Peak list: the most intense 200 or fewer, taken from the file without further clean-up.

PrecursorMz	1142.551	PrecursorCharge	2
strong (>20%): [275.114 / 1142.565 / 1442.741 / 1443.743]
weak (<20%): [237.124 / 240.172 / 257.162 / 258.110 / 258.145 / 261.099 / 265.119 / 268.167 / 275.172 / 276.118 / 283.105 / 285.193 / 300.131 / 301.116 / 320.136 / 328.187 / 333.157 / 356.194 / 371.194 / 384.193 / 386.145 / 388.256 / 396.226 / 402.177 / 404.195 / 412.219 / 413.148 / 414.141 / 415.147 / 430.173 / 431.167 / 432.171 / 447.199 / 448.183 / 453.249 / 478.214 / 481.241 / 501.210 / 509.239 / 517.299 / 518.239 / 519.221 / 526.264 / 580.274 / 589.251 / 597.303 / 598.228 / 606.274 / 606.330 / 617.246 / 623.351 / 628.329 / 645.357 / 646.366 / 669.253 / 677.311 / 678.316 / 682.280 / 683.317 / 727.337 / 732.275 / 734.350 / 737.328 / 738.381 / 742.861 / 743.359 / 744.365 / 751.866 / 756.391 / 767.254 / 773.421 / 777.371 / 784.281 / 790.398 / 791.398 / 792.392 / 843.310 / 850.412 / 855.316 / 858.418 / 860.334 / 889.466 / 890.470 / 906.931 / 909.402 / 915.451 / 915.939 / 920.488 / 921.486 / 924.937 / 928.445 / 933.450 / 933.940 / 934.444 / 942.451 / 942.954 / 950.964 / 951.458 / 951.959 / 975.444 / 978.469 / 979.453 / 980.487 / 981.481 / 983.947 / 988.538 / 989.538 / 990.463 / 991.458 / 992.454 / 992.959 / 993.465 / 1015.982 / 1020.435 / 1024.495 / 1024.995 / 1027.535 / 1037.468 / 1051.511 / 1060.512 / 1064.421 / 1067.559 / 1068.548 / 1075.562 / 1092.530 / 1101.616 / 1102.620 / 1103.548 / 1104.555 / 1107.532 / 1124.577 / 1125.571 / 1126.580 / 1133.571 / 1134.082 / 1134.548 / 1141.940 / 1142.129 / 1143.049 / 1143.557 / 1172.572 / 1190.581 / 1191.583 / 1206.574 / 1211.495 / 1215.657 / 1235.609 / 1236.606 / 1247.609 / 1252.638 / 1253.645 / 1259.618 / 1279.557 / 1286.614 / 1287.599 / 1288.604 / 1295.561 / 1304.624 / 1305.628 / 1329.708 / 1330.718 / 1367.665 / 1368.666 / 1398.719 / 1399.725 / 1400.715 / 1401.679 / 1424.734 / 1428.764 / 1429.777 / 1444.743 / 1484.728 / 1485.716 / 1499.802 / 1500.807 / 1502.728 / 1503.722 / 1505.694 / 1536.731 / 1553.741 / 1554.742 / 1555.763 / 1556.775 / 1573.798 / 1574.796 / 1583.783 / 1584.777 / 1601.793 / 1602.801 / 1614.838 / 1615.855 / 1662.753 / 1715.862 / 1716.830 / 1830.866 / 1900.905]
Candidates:
1. GPIQNLDDHLSNPTVNNAFAF [0.99]
Mods: none | Bond coverage: 15 of 20 | Peptide ends: one end was not made by the enzyme | Residues the ladder does not order: G1-I3, N5-L6, D8-H9, A20-F21
Identified fragments:
y2	237.124
y3	384.193
y6	683.317
y9	980.487
b3	268.167
b4	396.226
b6	623.351
b7	738.381
b9	990.463
b10	1103.548
b11	1190.581
b12	1304.624
b13	1401.679
b14	1502.728
b14 2+	751.866
b15	1601.793
b16 2+	858.418
b17 2+	915.451
b18	1900.905
b18 2+	950.964
b19 2+	1024.495
b6-NH3	606.330
b11-H2O	1172.572
b12-H2O	1286.614
b12-NH3	1287.599
b14-H2O	1484.728
b14-H2O 2+	742.861
b15-H2O	1583.783
b15-H2O 2+	792.392
b17-NH3 2+	906.931
b18-NH3 2+	942.451
b19-NH3 2+	1015.982
b20-NH3 2+	1051.511
a3	240.172
a10	1075.562
a15	1573.798
int. NNA	300.131
int. NAF	333.157
int. IQN	356.194
int. NAFA	404.195
int. LSNP	412.219
int. NNAF	447.199
int. PIQN	453.249
int. PTVNN	526.264
int. PTVNNA	597.303
b14-H2O 2+ isotope	743.359
b18-NH3 2+ isotope	942.954
b18 2+ isotope	951.458
b18 2+ 2nd isotope	951.959
b9 isotope	991.458
b19 2+ isotope	1024.995
b10 isotope	1104.555
b11 isotope	1191.583
b12-NH3 isotope	1288.604
b12 isotope	1305.628
b14 isotope	1503.722
a15 isotope	1574.796
b15-H2O isotope	1584.777
b15 isotope	1602.801

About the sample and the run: The sample was sourced from Chlamydomonas reinhardtii. The study examines how the LHC-like protein LHL4, induced by UV-B and blue light photoreceptor signalling in Chlamydomonas reinhardtii, protects photosystem II under light stress. Crosslinking mass spectrometry was applied to LHL4-containing blue native gel bands from thylakoids to map its interaction with monomeric photosystem II core complexes. The proteins were cleaved with trypsin. Note that the instrument was Orbitrap Exploris 480.